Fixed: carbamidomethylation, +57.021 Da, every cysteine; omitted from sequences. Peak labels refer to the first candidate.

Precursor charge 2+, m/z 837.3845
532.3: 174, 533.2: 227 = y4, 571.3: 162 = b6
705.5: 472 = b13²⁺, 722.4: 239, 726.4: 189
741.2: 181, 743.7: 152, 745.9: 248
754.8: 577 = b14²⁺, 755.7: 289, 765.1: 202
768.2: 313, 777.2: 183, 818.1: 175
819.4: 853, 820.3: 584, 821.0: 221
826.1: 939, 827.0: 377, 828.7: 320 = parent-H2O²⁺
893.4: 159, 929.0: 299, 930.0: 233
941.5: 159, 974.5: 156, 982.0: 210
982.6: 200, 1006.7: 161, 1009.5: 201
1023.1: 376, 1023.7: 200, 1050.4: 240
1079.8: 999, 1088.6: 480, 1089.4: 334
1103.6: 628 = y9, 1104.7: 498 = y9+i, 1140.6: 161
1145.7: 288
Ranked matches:
* IVGDDAPGETWHMVF | moderate, 80%

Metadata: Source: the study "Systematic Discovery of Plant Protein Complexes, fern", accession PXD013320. This one is from Ceratopteris richardii. The sample: run type: fraction series; material: frond extract; extract: native extract, size exclusion chromatography. Peptides were generated by digestion with trypsin. The spectra were recorded on Orbitrap Fusion. The fragment scans are low resolution (about ±0.5 m/z).